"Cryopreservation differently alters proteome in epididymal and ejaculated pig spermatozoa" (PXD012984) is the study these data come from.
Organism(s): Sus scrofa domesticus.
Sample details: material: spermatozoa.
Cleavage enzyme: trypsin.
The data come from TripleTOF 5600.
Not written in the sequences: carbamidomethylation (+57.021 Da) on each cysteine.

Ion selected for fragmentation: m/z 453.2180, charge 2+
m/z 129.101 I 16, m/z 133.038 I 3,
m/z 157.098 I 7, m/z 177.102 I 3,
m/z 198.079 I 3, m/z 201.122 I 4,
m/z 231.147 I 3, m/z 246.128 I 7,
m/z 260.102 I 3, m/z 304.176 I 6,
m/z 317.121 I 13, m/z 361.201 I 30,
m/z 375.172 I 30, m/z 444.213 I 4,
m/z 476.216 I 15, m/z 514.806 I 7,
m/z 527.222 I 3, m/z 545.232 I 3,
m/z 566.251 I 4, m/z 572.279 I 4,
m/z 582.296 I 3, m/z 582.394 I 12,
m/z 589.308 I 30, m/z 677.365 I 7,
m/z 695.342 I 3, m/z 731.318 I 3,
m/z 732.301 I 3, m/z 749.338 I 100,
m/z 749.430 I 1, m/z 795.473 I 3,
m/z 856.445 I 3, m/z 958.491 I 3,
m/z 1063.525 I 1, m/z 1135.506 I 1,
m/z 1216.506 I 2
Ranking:
1. GVCLDWR (prob. 0.70)
2. GVCIDWR (prob. 0.30)
Matched peaks for the first candidate: y2 at 361.201 | y3 at 476.216 | y4 at 589.308 | y5 at 749.338 | y5^2 at 375.172 | b2 at 157.098 | b5 at 545.232 | b6 at 731.318 | y4-NH3 at 572.279 | y5-NH3 at 732.301 | b5-H2O at 527.222 | a2 at 129.101 | parent-H2O^2 at 444.213